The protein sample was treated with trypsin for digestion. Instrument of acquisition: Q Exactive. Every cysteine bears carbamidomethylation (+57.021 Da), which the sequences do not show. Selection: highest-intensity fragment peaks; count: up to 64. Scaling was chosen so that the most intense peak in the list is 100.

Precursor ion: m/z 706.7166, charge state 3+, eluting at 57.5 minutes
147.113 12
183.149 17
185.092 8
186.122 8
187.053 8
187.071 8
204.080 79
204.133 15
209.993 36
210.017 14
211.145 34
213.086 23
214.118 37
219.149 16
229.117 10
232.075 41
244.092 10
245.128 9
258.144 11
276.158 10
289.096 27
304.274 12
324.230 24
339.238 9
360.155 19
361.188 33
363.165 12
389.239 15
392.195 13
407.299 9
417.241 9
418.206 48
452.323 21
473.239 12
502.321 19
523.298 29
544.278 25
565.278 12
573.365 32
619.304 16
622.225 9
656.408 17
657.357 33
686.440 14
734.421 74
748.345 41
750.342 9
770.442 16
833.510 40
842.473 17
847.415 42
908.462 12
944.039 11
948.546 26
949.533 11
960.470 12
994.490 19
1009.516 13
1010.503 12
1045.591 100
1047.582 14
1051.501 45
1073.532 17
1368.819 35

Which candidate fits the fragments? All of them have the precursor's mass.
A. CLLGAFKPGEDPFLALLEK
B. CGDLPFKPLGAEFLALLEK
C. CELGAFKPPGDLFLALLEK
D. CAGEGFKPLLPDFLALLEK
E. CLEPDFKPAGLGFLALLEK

D
Ion matches (b and y): 10 for A, 7 for B, 7 for C, 17 for D and 7 for E.

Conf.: 0.99
Peak annotations: 147.113 = y1; 204.080 = a2; 232.075 = b2; 244.092 = GEG internal; 258.144 = y2-H2O; 276.158 = y2; 289.096 = b3; 324.230 = PLL internal; 339.238 = KPL internal; 360.155 = PDF internal; 389.239 = y3; 452.323 = KPLL internal; 473.239 = LPDF internal; 502.321 = y4; 523.298 = y9 2+; 544.278 = PDFLA internal; 573.365 = y5; 622.225 = b6; 657.357 = PDFLAL internal; 686.440 = y6; 833.510 = y7; 944.039 = y17 2+; 948.546 = y8; 960.470 = b9; 1045.591 = y9; 1073.532 = b10; 1368.819 = y12